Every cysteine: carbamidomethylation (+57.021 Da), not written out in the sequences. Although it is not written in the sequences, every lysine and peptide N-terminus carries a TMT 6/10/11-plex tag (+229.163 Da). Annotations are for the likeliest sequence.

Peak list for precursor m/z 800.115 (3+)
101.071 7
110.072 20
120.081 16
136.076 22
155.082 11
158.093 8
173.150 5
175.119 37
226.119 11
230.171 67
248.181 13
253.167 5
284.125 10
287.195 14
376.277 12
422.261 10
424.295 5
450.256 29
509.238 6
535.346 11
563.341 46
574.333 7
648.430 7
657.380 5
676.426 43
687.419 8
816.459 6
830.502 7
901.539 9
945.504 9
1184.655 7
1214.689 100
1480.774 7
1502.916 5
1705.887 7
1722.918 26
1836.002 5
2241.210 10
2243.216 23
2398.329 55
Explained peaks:
m/z 175.119: y1
m/z 574.333: y5
m/z 687.419: y6
m/z 816.459: y7
m/z 945.504: y8
m/z 1214.689: y10
m/z 1722.918: y16
m/z 1836.002: y17
m/z 287.195: b1
m/z 450.256: b2
m/z 563.341: b3
m/z 676.426: b4
m/z 830.502: b6
m/z 901.539: b7
m/z 1184.655: b10
m/z 158.093: y1-17
m/z 1480.774: y13-17
m/z 1705.887: y16-17
m/z 422.261: a2
m/z 535.346: a3
m/z 648.430: a4
m/z 2398.329: precursor
m/z 155.082: internal PG
m/z 226.119: internal PGA
m/z 284.125: internal PAD
m/z 509.238: internal PGAPAD
m/z 101.071: immonium Q
m/z 136.076: immonium Y
m/z 230.171: whole tag
Possible sequences:
- GYLLPGAPADLREELGTQLR, high
Formula: C104[13C]4H177N28[15N]O32 | Explained intensity: 83% | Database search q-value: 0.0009 | Stretches of unproven order: P5-G6, P8-D10, L11-R12, G16-L19

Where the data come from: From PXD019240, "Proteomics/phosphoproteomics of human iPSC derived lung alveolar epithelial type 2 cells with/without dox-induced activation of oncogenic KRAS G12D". Species: Homo sapiens. The sample: strain: iPSC line with NKX2-1 GFP and SFTPC tdTomato reporters; material: iPSC-derived alveolar epithelial type 2 cells; genotype: doxycycline-inducible KRAS G12D in AAVS1; extract: whole proteome; tmt mix: doxycycline vs vehicle. Proteins were subjected to digestion with trypsin. For these measurements the instrument was Q Exactive HF-X. Charge deconvolution was applied to those fragments whose charge was readable.